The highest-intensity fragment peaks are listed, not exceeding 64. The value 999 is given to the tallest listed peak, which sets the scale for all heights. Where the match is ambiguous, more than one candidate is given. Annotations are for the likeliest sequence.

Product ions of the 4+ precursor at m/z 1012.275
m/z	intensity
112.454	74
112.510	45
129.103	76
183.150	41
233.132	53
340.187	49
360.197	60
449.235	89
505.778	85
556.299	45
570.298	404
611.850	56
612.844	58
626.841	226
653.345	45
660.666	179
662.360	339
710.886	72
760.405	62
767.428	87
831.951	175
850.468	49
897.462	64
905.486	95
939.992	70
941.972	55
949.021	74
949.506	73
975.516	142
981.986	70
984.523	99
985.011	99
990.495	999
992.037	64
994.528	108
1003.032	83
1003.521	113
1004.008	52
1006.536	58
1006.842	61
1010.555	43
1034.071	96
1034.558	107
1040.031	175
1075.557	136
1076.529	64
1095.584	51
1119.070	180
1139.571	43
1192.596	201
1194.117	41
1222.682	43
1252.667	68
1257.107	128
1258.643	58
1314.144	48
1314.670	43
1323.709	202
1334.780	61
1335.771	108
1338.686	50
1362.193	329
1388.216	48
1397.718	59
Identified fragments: {"y(16)++": 941.972, "y(17)++": 990.495, "y(17)+++": 660.666, "y(18)++": 1040.031, "y(19)++": 1075.557, "y(20)++": 1119.070, "y(21)++": 1192.596, "y(22)++": 1257.107, "y(24)++": 1362.193, "y(25)++": 1397.718, "b(6)+": 760.405, "b(7)+": 897.462, "b(7)++": 449.235, "b(8)+": 1010.555, "b(8)++": 505.778, "b(9)++": 570.298, "b(10)+": 1252.667, "b(10)++": 626.841, "b(11)+": 1323.709, "b(11)++": 662.360, "b(12)++": 710.886, "b(13)++": 767.428, "b(14)++": 831.951, "b(15)++": 905.486, "b(17)++": 984.523, "y(17)-NH3++": 981.986, "b(16)-H2O++": 939.992, "b(17)-H2O++": 975.516, "PIE internal": 340.187}
Sequence: LRDFIDHLEIAPIEFSAVPPGYLFEAGRHQPPEER (0.90)
Formula: C186H277N49O53
Bond coverage: 14 of 34
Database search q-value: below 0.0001
Protein match: Conserved domain protein (DVU_1985, Q72AK7)
Location: 244-278
Protein's organism: Nitratidesulfovibrio vulgaris

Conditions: The study's record names Nitratidesulfovibrio vulgaris str. Hildenborough and Methanococcus maripaludis S2. Digestion enzyme: trypsin. These are HCD spectra acquired on Orbitrap Exploris 480.